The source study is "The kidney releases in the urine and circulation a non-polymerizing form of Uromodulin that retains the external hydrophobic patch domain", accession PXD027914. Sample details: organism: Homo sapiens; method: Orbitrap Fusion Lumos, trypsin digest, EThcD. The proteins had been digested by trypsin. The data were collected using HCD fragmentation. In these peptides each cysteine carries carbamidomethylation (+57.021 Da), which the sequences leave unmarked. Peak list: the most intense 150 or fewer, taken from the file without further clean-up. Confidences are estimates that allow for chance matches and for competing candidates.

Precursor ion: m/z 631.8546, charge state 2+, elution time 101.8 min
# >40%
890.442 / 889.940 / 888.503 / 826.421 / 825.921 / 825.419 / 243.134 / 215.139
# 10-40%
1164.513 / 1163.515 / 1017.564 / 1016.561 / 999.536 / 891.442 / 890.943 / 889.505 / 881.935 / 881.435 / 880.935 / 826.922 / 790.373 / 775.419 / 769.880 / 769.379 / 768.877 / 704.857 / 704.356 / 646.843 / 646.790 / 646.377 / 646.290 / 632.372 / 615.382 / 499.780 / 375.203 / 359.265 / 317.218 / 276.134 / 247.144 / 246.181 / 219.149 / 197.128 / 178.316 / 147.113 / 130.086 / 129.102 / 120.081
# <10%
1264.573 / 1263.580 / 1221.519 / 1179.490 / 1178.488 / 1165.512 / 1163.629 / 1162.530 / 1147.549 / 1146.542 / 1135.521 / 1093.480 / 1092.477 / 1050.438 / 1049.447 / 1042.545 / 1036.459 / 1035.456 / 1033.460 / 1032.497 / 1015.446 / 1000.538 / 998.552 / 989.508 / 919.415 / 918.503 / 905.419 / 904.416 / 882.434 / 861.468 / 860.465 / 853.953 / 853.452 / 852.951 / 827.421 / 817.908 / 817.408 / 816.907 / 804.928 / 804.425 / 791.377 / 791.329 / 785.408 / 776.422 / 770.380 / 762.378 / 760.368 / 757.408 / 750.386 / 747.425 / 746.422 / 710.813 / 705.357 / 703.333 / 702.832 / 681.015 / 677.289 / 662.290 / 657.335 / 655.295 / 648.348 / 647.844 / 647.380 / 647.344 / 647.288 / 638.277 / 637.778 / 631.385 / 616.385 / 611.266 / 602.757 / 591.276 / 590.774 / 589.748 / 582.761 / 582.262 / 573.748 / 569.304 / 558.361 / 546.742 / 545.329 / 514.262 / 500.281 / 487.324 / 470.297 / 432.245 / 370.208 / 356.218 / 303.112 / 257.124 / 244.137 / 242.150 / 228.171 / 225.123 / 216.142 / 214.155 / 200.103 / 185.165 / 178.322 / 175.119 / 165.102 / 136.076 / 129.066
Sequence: VFQLETLDGLK
Probability correct: 0.50
Other candidates: VFQLETLDGIK, 0.50
Mass alone cannot separate the I and L versions.
Ions assigned for the leading candidate:
* 120.081 = immonium F
* 129.102 = y1-H2O
* 130.086 = y1-NH3
* 147.113 = y1
* 219.149 = a2
* 247.144 = b2
* 317.218 = y3
* 375.203 = b3
* 432.245 = y4
* 499.780 = y9-H2O 2+
* 500.281 = y9-H2O 2+ 13C
* 545.329 = y5
* 646.377 = y6
* 757.408 = y7-H2O
* 775.419 = y7
* 776.422 = y7 13C
* 888.503 = y8
* 889.505 = y8 13C
* 998.552 = y9-H2O
* 999.536 = y9-NH3
* 1000.538 = y9-NH3 13C
* 1016.561 = y9
* 1017.564 = y9 13C
* 1163.629 = y10
Probable co-eluting peptide: MGNLAFLGSHSVNGVSGLHTQLMR, charge 4, m/z 632.33; its peaks: y1 175.119, b3 303.112, y5 648.348, y6 785.408, b9 891.442, y9 1042.545